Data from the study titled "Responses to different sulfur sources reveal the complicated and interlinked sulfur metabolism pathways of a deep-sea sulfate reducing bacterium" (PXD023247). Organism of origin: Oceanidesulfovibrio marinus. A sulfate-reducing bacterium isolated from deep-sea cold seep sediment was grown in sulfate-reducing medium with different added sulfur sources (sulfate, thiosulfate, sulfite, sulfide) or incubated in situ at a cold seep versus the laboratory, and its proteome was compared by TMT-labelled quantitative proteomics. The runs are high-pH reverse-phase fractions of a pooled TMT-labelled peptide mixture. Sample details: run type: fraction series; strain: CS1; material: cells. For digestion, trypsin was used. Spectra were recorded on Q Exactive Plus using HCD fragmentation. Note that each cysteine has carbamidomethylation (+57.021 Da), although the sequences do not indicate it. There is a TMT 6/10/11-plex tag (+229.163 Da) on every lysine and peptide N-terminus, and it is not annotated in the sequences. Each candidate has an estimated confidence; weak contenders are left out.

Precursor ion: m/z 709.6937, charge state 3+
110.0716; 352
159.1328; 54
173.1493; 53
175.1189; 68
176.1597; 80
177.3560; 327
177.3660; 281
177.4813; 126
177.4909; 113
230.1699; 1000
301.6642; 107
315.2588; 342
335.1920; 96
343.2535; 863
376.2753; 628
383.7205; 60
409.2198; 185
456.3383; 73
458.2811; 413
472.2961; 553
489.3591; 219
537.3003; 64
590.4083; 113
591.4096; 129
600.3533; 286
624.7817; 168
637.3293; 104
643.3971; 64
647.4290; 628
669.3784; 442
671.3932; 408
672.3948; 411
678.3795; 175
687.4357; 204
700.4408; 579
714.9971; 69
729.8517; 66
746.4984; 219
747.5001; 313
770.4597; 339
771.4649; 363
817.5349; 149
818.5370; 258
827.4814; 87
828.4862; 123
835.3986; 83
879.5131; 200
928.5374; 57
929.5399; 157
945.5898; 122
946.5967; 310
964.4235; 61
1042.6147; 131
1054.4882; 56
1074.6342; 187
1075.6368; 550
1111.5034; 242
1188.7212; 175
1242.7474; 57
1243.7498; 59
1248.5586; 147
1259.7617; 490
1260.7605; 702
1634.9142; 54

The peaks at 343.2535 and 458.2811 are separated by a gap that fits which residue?
The gap equals 115.0276 and corresponds to aspartate (D), which has a residue mass of 115.0269.

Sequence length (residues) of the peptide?
17 amino acid residues.

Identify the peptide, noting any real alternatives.
IDPNPLHGNSTDLDSFR
Est. probability: 99%
Other possibilities: none found

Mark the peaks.
110.0716 imm H | 175.1189 y_1 | 230.1699 cleaved tag | 315.2588 a_1 | 343.2535 b_1 | 409.2198 y_3 | 458.2811 b_2 | 537.3003 b_8(2+) | 624.7817 y_11(2+) | 637.3293 y_5 | 669.3784 b_4 | 729.8517 y_13(2+) | 835.3986 y_15(2+) | 879.5131 b_6 | 1054.4882 y_9 | 1111.5034 y_10 | 1248.5586 y_11
Looks chimeric with: IEQAVGTLK, 2+, precursor 708.95. Ions: 376.2753 y_1 | 472.2961 b_2 | 489.3591 y_2 | 590.4083 y_3 | 600.3533 b_3 | 647.4290 y_4 | 671.3932 b_4 | 746.4984 y_5 | 770.4597 b_5 | 817.5349 y_6 | 827.4814 b_6 | 945.5898 y_7 | 1074.6342 y_8